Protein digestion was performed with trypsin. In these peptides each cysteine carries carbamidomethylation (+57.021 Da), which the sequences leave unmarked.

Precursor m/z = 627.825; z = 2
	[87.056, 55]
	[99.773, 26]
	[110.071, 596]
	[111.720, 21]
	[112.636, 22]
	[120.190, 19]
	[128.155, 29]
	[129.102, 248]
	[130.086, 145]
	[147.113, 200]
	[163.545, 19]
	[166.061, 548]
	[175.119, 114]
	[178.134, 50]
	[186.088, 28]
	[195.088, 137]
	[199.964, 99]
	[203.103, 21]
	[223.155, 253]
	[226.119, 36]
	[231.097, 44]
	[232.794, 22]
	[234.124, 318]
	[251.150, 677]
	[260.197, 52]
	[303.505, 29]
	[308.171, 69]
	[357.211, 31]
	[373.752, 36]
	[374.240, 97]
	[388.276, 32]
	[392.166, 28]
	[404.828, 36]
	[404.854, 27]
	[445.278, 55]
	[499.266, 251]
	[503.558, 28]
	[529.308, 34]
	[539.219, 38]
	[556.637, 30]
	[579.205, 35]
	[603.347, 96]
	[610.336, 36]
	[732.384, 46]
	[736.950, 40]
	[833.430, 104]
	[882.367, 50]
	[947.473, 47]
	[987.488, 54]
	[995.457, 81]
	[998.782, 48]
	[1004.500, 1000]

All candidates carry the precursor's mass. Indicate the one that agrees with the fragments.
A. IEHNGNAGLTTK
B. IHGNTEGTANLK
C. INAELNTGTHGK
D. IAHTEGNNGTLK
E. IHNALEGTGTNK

Answer: B
How many b and y ions match? 1 for A, 12 for B, 2 for C, 3 for D and 3 for E.

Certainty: very strong, 99%
Marked peaks: 87.06: Imm-N, 110.07: Imm-H, 129.10: y1-H2O, 130.09: y1-NH3, 147.11: y1, 186.09: int(AN), 195.09: int(HG), 203.10: int(TE-CO), 223.16: a2, 231.10: int(TE), 251.15: b2, 260.20: y2, 308.17: b3, 357.21: y3-NH3, 374.24: y3, 445.28: y4, 603.35: y6, 732.38: y7, 833.43: y8, 947.47: y9, 987.49: y10-NH3, 995.46: b10, 1004.50: y10